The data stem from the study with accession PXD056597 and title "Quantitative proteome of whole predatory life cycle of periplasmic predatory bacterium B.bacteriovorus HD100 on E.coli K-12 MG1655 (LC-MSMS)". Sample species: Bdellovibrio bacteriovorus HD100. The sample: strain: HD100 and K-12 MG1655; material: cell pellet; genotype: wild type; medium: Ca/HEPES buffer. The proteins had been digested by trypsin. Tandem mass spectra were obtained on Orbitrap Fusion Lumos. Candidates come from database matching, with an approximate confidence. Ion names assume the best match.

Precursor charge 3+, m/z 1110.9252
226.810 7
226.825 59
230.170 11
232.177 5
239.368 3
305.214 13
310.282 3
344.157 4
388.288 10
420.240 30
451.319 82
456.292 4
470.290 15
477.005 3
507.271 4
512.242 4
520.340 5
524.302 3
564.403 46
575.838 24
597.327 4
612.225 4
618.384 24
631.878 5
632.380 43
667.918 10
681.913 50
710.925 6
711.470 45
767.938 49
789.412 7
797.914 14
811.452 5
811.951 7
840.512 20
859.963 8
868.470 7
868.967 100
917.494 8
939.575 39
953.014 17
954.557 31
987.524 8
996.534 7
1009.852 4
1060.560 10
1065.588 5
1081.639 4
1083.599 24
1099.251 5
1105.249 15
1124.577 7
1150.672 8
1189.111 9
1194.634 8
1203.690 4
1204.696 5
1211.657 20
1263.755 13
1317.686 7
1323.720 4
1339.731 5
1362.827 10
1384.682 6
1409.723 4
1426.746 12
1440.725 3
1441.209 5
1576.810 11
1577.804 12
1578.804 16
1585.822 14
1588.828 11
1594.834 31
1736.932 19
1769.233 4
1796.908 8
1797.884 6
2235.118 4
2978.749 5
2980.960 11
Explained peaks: [(451.319, "y1 +K[TMTpro]"), (564.403, "y2 +L"), (711.470, "y3 +F"), (840.512, "y4 +E"), (954.557, "y5 +N"), (1083.599, "y6 +E"), (1211.657, "y7 +Q"), (1426.746, "y9 +SQ"), (1594.834, "y11 +PA"), (797.914, "y11(2+)"), (1796.908, "y13 +SD"), (420.240, "b1 +[TMTpro]-D"), (507.271, "b2 +S"), (939.575, "b3 +K[TMTpro]"), (470.290, "b3(2+)"), (1150.672, "b5 +PN"), (575.838, "b5(2+)"), (1263.755, "b6 +I"), (632.380, "b6(2+)"), (1362.827, "b7 +V"), (681.913, "b7(2+)"), (767.938, "b9(2+) +GD"), (811.452, "b10(2+) +S"), (1736.932, "b11 +D"), (868.967, "b11(2+)"), (917.494, "b12(2+) +P"), (953.014, "b13(2+) +A"), (996.534, "b14(2+) +S"), (1060.560, "b15(2+) +Q"), (1124.577, "b16(2+) +Q"), (1189.111, "b17(2+) +E"), (1440.725, "b21(2+)"), (1065.588, "y6-H2O"), (1194.634, "y7-NH3"), (597.327, "y7-H2O(2+)"), (1409.723, "y9-NH3"), (1577.804, "y11-NH3"), (789.412, "y11-NH3(2+)"), (859.963, "b11-H2O(2+)"), (987.524, "b14-H2O(2+)"), (1105.249, "precursor-NH3(3+)"), (344.157, "internal SQQ"), (512.242, "internal PASQQ"), (520.340, "internal SK[TMTpro]"), (305.214, "whole tag"), (811.951, "b10(2+) M+1"), (1578.804, "y11-NH3 M+1")]
Candidates:
1) [TMTpro]-DSK[TMTpro]PNIVGDSDPASQQENEFLK[TMTpro], probability 0.99
Molecular formula: C126[13C]21H235N31[15N]6O49 | Calculated mass: 3329.7561 Da | Mass error: -0.7 ppm | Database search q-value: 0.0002 | From protein: Flagellar motor switch protein FliG C-terminal domain-containing protein (B9G79_14110, A0A1Z3NB04) | Location: 175-196 | Species: Bdellovibrio bacteriovorus | Observed mass: 3329.754 Da